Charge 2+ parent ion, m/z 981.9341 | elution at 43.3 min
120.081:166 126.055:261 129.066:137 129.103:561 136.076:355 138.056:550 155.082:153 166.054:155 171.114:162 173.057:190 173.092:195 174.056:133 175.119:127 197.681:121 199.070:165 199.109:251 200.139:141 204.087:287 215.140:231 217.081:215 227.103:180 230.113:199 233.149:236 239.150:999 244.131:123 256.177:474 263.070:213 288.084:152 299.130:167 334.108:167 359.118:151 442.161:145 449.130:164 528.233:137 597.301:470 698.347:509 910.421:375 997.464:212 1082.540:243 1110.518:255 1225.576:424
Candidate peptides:
1. VRPEDTPDSLDM(+15.99)ADGDTL 90%
Precursor error: +0.6 ppm
Share of listed intensity explained: 43%
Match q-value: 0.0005
Neutral mass: 1961.854 Da
Specificity: one end was not made by the enzyme
Order not fixed by the main ion series: V1-R2, P3-D5, P7-D8, L10-D11, M12-D16, T17-L18
Peaks accounted for:
y2-H2O 215.140
y2 233.149
b2-NH3 239.150
b2 256.177
int. DGD 288.084
int. DM(+15.99)A 334.108
int. ADGD 359.118
int. PDSLD 528.233
b5 597.301
b6 698.347
b8 910.421
b9 997.464
b11 1225.576

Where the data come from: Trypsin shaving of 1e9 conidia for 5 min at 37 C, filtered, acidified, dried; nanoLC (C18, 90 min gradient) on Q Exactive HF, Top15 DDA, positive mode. Sample conditions: material: conidial surface peptides (trypsin shaving); medium: potato dextrose agar. Digestion was done with trypsin. What were the spectra measured on? Q Exactive HF.